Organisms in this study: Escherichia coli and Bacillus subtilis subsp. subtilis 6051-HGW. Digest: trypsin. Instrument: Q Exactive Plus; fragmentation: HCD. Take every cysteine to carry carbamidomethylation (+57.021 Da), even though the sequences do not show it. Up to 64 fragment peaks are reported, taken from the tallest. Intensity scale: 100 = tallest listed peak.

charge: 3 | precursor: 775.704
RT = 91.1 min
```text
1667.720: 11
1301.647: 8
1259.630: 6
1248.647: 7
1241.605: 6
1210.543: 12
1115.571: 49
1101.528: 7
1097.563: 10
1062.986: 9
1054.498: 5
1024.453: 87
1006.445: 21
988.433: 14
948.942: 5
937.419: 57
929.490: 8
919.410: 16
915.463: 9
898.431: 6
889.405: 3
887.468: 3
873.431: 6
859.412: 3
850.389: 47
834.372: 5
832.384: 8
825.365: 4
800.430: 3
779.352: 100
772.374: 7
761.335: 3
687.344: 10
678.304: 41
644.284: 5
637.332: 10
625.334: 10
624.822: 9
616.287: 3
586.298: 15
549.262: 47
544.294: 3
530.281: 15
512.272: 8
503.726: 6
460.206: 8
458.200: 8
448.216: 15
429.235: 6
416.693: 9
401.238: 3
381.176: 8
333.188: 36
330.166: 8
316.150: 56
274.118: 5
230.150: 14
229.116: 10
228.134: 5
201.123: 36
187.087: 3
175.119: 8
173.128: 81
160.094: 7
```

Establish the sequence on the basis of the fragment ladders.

The precursor at m/z 775.704, charge 3+, has a neutral mass of 2324.090 Da.

y series, read from the C-terminus, starting from water plus a proton (19.018):
y1 175.119: +156.101 = R
y3 333.188: +158.069 = a gap (could be A + S, or G + T, in either order)
y4 448.216: +115.028 = D
y5 549.262: +101.046 = T
y6 678.304: +129.042 = E
y7 779.352: +101.048 = T
y8 850.389: +71.037 = A
y9 937.419: +87.030 = S
y10 1024.453: +87.034 = S
y? 1667.720: +643.267 = an unread stretch
From: last y ion; to: whole peptide (MH+); difference: 657.38 = an unread stretch

b ions: N-terminus first, starting mass one proton (1.007):
b2 201.123: +200.116 = a gap (could be L/I + S, or T + V, in either order)
b3 316.150: +115.027 = D
b4 429.235: +113.085 = L/I
b5 530.281: +101.046 = T
b? 929.490: +399.209 = an unread stretch
b? 1115.571: +186.081 = W
b? 1301.647: +186.076 = W

The complement of y 1667.720 lies 128.10 from b 530.281: K
The complement of y 1667.720 lies 271.11 from b 929.490: an unread stretch

Partial sequence: [200.116 Da]DLTK[271.11 Da]WWSSATETD[158.069 Da]R. Read L as L or I.

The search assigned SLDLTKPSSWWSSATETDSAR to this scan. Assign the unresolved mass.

SL accounts for the 200.116 gap (calc. 200.116).
PSS accounts for the 271.11 gap (calc. 271.117).
SA accounts for the 158.069 gap (calc. 158.069).
Peptide mass: 2324.092 Da (calculated).

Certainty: near certain
Ions assigned: y1 = 175.119; y3 = 333.188; y4 = 448.216; y5 = 549.262; y6 = 678.304; y7 = 779.352; y8 = 850.389; y9 = 937.419; y10 = 1024.453; y15 = 1667.720; y15^2 = 834.372; y17^2 = 948.942; y19^2 = 1062.986; b2 = 201.123; b3 = 316.150; b4 = 429.235; b5 = 530.281; b9 = 929.490; b10 = 1115.571; b11 = 1301.647; y7-H2O = 761.335; y7-H2O^2 = 381.176; y8-H2O = 832.384; y8-H2O^2 = 416.693; y9-H2O = 919.410; y9-H2O^2 = 460.206; y10-H2O = 1006.445; y10-H2O^2 = 503.726; y15-H2O^2 = 825.365; y16-H2O^2 = 889.405; b5-H2O = 512.272; b10-H2O = 1097.563; a2 = 173.128; a4 = 401.238; LD internal = 229.116; TK internal = 230.150; SW internal = 274.118; DLT internal = 330.166; PSSW internal = 458.200; PSSWW internal = 644.284